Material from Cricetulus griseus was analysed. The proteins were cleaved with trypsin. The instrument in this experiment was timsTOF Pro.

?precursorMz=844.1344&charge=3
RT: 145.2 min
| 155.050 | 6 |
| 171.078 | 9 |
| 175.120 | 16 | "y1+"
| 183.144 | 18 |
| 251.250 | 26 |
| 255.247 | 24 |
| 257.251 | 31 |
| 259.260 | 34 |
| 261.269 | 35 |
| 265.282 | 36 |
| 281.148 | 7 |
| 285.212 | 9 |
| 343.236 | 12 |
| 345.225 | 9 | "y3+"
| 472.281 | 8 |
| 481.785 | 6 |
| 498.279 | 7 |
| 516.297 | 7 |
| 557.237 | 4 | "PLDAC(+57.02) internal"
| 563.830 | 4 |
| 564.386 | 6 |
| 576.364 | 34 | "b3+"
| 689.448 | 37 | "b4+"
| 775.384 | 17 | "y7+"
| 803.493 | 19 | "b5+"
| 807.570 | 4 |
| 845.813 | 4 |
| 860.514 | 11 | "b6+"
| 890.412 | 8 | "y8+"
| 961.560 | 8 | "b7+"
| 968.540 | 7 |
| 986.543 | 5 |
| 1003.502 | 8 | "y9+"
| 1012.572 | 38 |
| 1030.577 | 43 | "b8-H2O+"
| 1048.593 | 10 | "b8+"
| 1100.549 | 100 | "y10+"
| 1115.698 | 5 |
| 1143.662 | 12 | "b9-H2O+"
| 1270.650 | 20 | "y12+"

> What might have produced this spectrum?
(+304.21)-VTAINGTSLVGLPLDAC(+57.02)QAAVR (high)

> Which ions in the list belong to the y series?
y1, y3, y7, y8, y9, y10 and y12.

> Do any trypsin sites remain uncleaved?
Zero missed sites.

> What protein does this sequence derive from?
Amyloid-beta A4 precursor protein-binding family A member 3 (Apba3, A0A9J7K959), residues 466 to 487.

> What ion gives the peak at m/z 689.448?
At m/z 689.448: b4+, corresponding to the first 4 residues (VTAI), charge 1+.